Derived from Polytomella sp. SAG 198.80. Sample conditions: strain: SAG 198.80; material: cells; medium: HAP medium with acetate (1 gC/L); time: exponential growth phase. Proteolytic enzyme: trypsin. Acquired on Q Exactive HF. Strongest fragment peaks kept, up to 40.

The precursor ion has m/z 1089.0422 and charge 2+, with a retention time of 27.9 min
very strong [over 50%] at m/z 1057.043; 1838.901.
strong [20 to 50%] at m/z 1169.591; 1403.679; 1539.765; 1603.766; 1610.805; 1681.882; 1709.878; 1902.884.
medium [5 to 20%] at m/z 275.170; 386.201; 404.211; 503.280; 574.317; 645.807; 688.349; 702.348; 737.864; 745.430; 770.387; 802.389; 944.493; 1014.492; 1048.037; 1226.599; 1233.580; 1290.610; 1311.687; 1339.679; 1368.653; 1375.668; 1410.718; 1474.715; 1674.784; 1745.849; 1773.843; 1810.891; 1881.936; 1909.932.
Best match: LYIQARPM(ox)EDGLAEAVEAGK 90%
Calculated monoisotopic mass: 2176.0834 Da; Mass error: -6.2 ppm; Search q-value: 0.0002
Identified fragments:
- y3, 275.170
- y4-18, 386.201
- y4, 404.211
- y5, 503.280
- y6, 574.317
- b11^2+, 645.807
- b12^2+, 702.348
- b13^2+, 737.864
- b6, 745.430
- b14^2+, 802.389
- y10, 944.493
- p-64^2+, 1057.043
- b10-64, 1169.591
- b11-64, 1226.599
- b10, 1233.580
- b11, 1290.610
- y14-64, 1368.653
- b12, 1403.679
- b13-64, 1410.718
- b13, 1474.715
- b14-64, 1539.765
- b14, 1603.766
- b15-64, 1610.805
- b15, 1674.784
- b16-64, 1709.878
- b16, 1773.843
- b17, 1902.884